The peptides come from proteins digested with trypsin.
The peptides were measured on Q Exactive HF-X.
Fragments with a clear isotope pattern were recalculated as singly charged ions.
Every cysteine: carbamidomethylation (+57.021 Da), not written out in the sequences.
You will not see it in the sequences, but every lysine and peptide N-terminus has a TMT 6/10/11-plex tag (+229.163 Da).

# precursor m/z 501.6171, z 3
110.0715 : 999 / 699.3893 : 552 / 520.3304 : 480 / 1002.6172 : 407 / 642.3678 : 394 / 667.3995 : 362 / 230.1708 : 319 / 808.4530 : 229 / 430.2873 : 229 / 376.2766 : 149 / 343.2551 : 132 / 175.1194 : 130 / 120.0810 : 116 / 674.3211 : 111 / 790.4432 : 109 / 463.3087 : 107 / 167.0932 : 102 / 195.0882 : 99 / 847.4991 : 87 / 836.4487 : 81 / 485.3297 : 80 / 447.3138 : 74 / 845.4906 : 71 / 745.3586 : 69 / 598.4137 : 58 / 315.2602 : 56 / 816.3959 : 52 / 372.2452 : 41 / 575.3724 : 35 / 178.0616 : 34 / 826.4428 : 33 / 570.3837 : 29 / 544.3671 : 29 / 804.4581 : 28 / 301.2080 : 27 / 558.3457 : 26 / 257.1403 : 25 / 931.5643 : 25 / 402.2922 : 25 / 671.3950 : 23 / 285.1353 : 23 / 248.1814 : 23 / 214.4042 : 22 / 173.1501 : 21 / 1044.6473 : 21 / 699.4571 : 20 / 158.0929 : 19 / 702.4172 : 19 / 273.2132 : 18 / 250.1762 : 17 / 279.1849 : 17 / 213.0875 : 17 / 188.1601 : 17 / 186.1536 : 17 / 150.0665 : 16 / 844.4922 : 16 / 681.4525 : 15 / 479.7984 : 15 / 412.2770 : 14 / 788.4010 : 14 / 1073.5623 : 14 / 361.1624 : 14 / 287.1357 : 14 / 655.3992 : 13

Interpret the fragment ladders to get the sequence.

Charge 3+ and m/z 501.6171 put the neutral mass of the precursor at 1501.829 Da.

y-ion ladder, read starting at the C-terminus, from H2O plus a proton (19.018):
y1 376.2766: +357.2588 = K(+229.16)
y2 463.3087: +87.0321 = S
y3 520.3304: +57.0217 = G
y4 667.3995: +147.0691 = F
y5 804.4581: +137.0586 = H
y? 1073.5623: +269.1042 = an unassigned stretch
Delta mass, final y ion to intact peptide (MH+): 429.27 = a gap, perhaps L/I + S, or T + V, after taking off the terminal +229.16

b series | from N-terminus | start H+ (1.007):
b1 343.2551: +342.2478 = L/I with the terminal +229.16
b2 430.2873: +87.0322 = S
b4 642.3678: +212.0805 = a gap, perhaps D + P
b5 699.3893: +57.0215 = G
b6 836.4487: +137.0594 = H

Together the steps give LS<gap 212.0805>GHFGSK, with each open stretch written as its mass. Leu and Ile weigh the same, so both are written L.

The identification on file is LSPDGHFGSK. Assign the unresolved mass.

- PD: calculated 212.080, observed 212.0805
Its calculated mass is 1501.829 Da, and the precursor gives 1501.829.

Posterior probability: 0.99
Annotated peaks:
110.0715: imm H
120.0810: imm F
167.0932: int(GH-CO)
195.0882: int(GH)
213.0875: int(PD)
230.1708: cleaved tag
257.1403: int(HF-CO)
285.1353: int(HF)
315.2602: a1
343.2551: b1
376.2766: y1
402.2922: a2
412.2770: b2-H2O
430.2873: b2
463.3087: y2
520.3304: y3
642.3678: b4
667.3995: y4
671.3950: a5
699.3893: b5
804.4581: y5
808.4530: a6
836.4487: b6
1073.5623: y8